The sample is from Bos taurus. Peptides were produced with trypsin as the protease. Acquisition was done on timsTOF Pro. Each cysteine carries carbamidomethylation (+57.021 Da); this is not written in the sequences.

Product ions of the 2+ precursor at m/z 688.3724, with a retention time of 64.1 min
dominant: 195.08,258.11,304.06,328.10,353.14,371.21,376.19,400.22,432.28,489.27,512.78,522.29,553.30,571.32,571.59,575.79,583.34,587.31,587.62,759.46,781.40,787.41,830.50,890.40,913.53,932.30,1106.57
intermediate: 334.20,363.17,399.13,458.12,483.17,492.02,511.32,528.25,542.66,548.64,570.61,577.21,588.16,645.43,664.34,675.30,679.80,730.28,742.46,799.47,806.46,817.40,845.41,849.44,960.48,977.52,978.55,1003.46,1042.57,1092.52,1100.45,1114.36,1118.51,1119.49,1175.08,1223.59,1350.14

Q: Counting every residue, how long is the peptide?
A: It has 13 residues.

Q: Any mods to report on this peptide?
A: Yes; oxidation on M5.

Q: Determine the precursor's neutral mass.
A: Computed: 1374.730 Da. Method: (m/z − 1.00728) × 2.

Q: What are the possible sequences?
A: GIVEM[Oxidation]ADLVAITK (prob. 0.99)

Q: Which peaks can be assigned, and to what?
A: y4 432.28, y7 759.46, y8 830.50, y9 977.52, y9++ 489.27, y10 1106.57, b8 845.41, y9-CH4SO 913.53, y10-CH4SO 1042.57, b5-H2O 528.25, b6-CH4SO 553.30, b8-CH4SO 781.40

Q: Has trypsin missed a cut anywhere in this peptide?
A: Count: 0.